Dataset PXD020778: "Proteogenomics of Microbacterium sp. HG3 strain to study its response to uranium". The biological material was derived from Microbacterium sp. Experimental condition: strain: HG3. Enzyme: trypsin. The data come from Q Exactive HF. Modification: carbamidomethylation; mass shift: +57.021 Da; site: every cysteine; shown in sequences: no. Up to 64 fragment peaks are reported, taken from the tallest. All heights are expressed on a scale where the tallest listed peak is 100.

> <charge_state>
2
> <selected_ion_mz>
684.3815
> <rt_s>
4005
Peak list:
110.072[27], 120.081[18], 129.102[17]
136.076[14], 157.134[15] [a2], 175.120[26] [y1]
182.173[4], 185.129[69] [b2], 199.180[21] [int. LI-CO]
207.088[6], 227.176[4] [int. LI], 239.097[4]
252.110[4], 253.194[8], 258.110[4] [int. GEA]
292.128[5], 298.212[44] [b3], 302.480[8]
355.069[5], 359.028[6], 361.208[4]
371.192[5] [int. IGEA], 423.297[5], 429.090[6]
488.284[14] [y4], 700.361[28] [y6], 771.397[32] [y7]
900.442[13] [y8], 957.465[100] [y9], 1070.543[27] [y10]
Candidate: LALIGEAPDIAER [almost certain, 99%]
Theoretical neutral mass: 1366.7456 Da; Precursor error: +2.1 ppm; Backbone bonds with an ion: 8 of 12; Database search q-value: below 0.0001